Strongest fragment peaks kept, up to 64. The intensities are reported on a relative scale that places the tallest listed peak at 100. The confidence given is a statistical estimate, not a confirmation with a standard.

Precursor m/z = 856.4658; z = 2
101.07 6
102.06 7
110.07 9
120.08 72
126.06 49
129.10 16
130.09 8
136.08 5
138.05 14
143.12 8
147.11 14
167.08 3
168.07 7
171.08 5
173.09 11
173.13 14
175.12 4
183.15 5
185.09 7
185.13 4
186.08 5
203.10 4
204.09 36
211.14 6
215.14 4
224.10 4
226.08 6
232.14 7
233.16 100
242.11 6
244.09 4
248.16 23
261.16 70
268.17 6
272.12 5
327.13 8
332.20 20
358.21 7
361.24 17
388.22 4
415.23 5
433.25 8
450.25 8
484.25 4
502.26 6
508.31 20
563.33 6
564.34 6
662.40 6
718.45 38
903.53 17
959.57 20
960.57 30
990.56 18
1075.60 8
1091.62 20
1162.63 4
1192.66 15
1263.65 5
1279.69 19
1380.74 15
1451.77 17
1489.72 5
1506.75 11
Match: FIATSTTSGQPIFLTK (99%)
Mods: none
Calculated monoisotopic mass: 1710.9192 Da
Mass error: -1.3 ppm
Explained intensity: 64%
Backbone bonds with an ion: 12 of 15
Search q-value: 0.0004
From protein: Isoform 2 of Interleukin-36 beta (IL36B, Q9NZH7-2)
Position in protein: 126-141
Taxon: Homo sapiens
Observed mass: 1710.917 Da
Marked peaks: 101.07 imm. Q, 120.08 imm. F, 129.10 y1-H2O, 130.09 y1-NH3, 147.11 y1, 173.09 internal-AT, 183.15 internal-PI-CO, 185.09 internal-TT-H2O, 185.13 internal-IA, 203.10 internal-TT, 211.14 internal-PI, 215.14 internal-LT, 233.16 a2, 248.16 y2, 261.16 b2, 332.20 b3, 358.21 internal-PIF, 361.24 y3, 415.23 b4-H2O, 433.25 b4, 502.26 b5-H2O, 508.31 y4, 718.45 y6, 903.53 y8, 990.56 y9, 1091.62 y10, 1192.66 y11, 1279.69 y12, 1380.74 y13, 1451.77 y14

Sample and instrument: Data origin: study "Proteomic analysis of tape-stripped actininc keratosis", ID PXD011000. The sample was obtained from Homo sapiens. Experimental condition: material: skin stratum corneum (tape strip); clinical group: normal skin. The proteins had been digested by trypsin. Fragmentation by HCD; spectra measured on Q Exactive.